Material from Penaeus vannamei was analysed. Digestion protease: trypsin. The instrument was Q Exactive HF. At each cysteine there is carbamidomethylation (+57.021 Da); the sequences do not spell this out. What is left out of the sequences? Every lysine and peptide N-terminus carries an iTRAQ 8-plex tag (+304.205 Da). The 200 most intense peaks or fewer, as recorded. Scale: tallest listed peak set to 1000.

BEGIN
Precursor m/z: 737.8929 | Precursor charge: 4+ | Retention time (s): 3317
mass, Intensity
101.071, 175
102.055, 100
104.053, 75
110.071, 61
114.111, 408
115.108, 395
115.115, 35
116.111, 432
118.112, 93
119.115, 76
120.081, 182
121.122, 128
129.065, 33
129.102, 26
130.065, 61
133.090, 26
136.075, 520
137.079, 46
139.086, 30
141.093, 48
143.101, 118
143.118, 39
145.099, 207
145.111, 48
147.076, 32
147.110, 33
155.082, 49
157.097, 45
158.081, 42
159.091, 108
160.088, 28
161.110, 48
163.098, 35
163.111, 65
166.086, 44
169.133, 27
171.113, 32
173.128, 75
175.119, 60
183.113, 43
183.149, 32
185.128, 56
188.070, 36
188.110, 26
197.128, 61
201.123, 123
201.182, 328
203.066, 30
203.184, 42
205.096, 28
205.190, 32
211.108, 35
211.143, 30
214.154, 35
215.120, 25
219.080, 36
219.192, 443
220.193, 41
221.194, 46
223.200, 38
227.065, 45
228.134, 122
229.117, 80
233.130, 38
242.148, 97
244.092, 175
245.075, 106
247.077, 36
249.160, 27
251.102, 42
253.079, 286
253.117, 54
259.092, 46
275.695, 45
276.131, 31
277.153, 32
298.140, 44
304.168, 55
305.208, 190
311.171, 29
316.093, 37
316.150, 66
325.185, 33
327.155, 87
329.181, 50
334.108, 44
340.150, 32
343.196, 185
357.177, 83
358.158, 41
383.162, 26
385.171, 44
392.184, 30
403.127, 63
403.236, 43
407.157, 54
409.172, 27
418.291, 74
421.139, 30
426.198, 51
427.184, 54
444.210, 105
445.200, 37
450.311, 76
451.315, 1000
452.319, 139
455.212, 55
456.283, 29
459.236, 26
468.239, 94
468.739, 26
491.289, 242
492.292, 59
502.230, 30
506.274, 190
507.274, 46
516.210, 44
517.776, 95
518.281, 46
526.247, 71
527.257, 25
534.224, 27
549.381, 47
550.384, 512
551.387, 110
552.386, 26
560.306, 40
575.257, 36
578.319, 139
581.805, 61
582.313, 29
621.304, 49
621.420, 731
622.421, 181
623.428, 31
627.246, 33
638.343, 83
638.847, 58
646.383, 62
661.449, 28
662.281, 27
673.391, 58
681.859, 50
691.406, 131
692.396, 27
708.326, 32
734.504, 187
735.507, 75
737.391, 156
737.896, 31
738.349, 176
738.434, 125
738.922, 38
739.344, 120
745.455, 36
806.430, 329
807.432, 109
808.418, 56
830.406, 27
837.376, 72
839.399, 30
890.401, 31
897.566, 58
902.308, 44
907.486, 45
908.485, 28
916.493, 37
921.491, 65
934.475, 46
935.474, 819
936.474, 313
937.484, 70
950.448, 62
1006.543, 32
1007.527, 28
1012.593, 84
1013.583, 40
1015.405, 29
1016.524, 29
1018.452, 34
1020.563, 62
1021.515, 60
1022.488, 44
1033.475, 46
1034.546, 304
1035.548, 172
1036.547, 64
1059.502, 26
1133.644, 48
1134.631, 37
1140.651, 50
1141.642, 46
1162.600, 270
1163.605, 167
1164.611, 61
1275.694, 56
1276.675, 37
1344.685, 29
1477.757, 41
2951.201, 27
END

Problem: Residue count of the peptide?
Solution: 20 residues long.

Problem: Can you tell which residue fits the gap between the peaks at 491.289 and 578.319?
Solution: Subtraction gives 87.030, which matches the residue mass of serine (S) (87.032).

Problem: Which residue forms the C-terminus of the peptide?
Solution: K = lysine.

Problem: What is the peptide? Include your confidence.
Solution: WSLDEVQLSDMSLQDYIAVK (confidence 99%)

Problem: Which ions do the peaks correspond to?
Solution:
451.315,y1
935.474,b5
621.420,y3
136.075,imm. Y
550.384,y2
116.111,reporter
114.111,reporter
115.108,reporter
806.430,b4
936.474,b5 M+1
1034.546,b6
1162.600,b7
491.289,b1
305.208,cleaved tag
734.504,y4
622.421,y3 M+1
101.071,imm. Q
244.092,int QD
1035.548,b6 M+1
1163.605,b7 M+1
578.319,b2
452.319,y1 M+1
691.406,b3
121.122,reporter
201.123,int SL
228.134,int VQ
551.387,y2 M+1
807.432,b4 M+1
159.091,imm. W
245.075,int DE
444.210,int QLSD
102.055,imm. E
242.148,int QL
118.112,reporter
1012.593,y6
357.177,int EVQ
229.117,int LD
119.115,reporter
735.507,y4 M+1
104.053,imm. M
173.128,int SL-CO
937.484,b5 M+2
316.150,int SLD
1036.547,b6 M+2
1164.611,b7 M+2
492.292,b1 M+1
673.391,b3-H2O
897.566,y5
185.128,int IA
407.157,int QDY
1140.651,y7
329.181,int QLS
137.079,imm. Y M+1
275.695,y2(2+)
227.065,int DE-H2O
334.108,int SDM
298.140,int SLD-H2O
183.113,int SL-H2O
358.158,int LDE
560.306,b2-H2O
143.118,int AV-CO
316.093,int SDM-H2O
219.080,int MS
214.154,int QL-CO
115.115,reporter
1006.543,a6
277.153,int YI
171.113,int AV
340.150,int LDE-H2O
623.428,y3 M+2
421.139,int SDMS
203.066,int SD
1016.524,b6-H2O
311.171,int QLS-H2O
249.160,int YI-CO
552.386,y2 M+2

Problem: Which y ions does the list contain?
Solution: y1, y2, y3, y4, y5, y6 and y7.

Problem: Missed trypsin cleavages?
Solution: None present.

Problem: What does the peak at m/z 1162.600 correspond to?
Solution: Identity of m/z 1162.600: b7 - the first 7 residues (WSLDEVQ), charge 1+.

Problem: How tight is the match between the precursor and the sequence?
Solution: Calculated m/z: 737.8938; error: -1.3 ppm.